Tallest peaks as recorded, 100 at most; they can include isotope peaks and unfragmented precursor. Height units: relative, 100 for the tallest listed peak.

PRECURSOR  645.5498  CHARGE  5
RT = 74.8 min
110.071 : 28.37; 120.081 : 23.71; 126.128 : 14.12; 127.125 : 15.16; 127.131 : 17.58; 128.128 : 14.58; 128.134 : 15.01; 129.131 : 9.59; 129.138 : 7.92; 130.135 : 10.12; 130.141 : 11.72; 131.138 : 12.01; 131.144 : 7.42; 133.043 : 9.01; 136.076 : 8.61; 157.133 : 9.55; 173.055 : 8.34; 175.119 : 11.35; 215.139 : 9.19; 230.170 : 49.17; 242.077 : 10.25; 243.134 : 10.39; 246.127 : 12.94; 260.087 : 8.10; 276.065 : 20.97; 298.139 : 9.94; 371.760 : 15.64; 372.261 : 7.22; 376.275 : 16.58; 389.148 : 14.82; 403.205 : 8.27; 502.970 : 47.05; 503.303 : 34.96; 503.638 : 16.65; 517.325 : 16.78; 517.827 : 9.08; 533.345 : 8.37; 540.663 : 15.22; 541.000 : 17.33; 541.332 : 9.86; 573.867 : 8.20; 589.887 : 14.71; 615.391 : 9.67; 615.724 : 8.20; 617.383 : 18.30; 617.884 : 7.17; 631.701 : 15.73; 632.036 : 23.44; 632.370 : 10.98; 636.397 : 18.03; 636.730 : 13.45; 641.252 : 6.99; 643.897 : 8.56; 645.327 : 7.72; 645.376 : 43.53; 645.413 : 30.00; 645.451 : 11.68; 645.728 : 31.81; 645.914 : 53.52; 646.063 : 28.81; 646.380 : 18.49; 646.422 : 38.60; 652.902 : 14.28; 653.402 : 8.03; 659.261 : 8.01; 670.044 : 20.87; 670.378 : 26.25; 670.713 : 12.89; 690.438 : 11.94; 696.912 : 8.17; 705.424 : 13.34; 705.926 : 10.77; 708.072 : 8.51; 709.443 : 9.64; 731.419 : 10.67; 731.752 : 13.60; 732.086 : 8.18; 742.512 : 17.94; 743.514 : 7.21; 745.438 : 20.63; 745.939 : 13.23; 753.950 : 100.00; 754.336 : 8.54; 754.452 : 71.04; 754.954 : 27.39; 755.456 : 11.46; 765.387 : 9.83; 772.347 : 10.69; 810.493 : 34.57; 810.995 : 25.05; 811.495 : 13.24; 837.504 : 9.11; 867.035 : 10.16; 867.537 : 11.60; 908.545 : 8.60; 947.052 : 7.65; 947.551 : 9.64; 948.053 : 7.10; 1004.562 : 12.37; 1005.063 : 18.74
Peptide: DGSASGTTLLEALDC(cam)ILPPTRPTDK(tmt)PLR
P(correct): 0.99
Lower-ranked matches: none
Explained intensity: 63% | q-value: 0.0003 | Protein: Elongation factor 1-alpha 1 (Eef1a1, P10126) | Position in protein: 220-247 | Taxon: Mus musculus | Neutral mass: 3222.713 Da
Fragment assignments:
* 126.128 = tag reporter
* 127.125 = tag reporter
* 127.131 = tag reporter
* 128.128 = tag reporter
* 128.134 = tag reporter
* 129.131 = tag reporter
* 129.138 = tag reporter
* 130.135 = tag reporter
* 130.141 = tag reporter
* 131.138 = tag reporter
* 131.144 = tag reporter
* 133.043 = imm. C(cam)
* 173.055 = b2
* 175.119 = y1
* 215.139 = internal TL
* 230.170 = whole tag
* 242.077 = b3-H2O
* 243.134 = internal LE
* 260.087 = b3
* 276.065 = internal DC(cam)
* 371.760 = y4++
* 372.261 = y4++ 13C
* 389.148 = internal LDC(cam)
* 502.970 = y11+++
* 503.303 = y11+++ 13C
* 503.638 = y11+++ 13C2
* 540.663 = y12+++
* 541.000 = y12+++ 13C
* 541.332 = y12+++ 13C2
* 631.701 = y14+++
* 632.036 = y14+++ 13C
* 632.370 = y14+++ 13C2
* 659.261 = b8-H2O
* 670.044 = y15+++
* 670.378 = y15+++ 13C
* 670.713 = y15+++ 13C2
* 696.912 = y10-NH3++
* 705.424 = y10++
* 705.926 = y10++ 13C
* 731.419 = y17+++
* 731.752 = y17+++ 13C
* 732.086 = y17+++ 13C2
* 742.512 = y4
* 743.514 = y4 13C
* 745.438 = y11-NH3++
* 745.939 = y11-NH3++ 13C
* 753.950 = y11++
* 754.452 = y11++ 13C
* 754.954 = y11++ 13C2
* 755.456 = y11++ 13C3
* 772.347 = b9-H2O
* 810.493 = y12++
* 810.995 = y12++ 13C
* 811.495 = y12++ 13C2
* 867.035 = y13++
* 867.537 = y13++ 13C
* 947.052 = y14++
* 947.551 = y14++ 13C
* 948.053 = y14++ 13C2
* 1004.562 = y15++
* 1005.063 = y15++ 13C

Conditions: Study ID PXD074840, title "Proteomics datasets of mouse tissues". The specimen is from Mus musculus. Cleavage enzyme: trypsin. Instrument = Orbitrap Exploris 240; fragmentation = HCD.